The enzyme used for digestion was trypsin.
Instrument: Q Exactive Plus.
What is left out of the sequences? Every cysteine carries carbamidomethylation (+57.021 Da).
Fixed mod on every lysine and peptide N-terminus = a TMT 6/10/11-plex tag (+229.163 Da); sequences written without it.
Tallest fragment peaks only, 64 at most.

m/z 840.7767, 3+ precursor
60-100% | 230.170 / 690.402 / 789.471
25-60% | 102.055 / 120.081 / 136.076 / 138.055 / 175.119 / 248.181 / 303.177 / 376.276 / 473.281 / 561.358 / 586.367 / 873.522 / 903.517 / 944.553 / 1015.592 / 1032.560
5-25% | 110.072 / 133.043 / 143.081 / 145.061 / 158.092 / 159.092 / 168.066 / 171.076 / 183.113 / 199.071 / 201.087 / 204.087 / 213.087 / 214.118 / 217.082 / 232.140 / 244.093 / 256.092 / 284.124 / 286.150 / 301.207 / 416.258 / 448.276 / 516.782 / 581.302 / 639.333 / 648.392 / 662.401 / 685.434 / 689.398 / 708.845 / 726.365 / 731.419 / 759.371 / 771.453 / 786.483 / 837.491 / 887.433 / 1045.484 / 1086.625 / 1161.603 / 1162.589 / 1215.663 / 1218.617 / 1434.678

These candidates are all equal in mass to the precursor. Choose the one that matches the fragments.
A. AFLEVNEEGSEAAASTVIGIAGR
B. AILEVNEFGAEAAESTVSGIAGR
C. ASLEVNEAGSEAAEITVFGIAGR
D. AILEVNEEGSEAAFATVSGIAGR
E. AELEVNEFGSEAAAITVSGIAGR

Option: A; peptide: AFLEVNEEGSEAAASTVIGIAGR.

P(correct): 99%
Assigned peaks: 102.055 (Imm-E), 120.081 (Imm-F), 143.081 (int AA), 145.061 (int GS), 158.092 (y1-NH3+), 175.119 (y1+), 199.071 (int SE-H2O), 201.087 (int EA), 214.118 (int VN), 217.082 (int SE), 230.170 (tag ion), 232.140 (y2+), 244.093 (int NE), 286.150 (y3-NH3+), 301.207 (b1+), 303.177 (y3+), 416.258 (y4+), 448.276 (b2+), 473.281 (y5+), 561.358 (b3+), 586.367 (y6+), 685.434 (y7+), 690.402 (b4+), 771.453 (b5-H2O+), 786.483 (y8+), 789.471 (b5+), 873.522 (y9+), 903.517 (b6+), 944.553 (y10+), 1015.592 (y11+), 1032.560 (b7+), 1086.625 (y12+), 1161.603 (b8+), 1215.663 (y13+), 1218.617 (b9+), 1434.678 (b11+)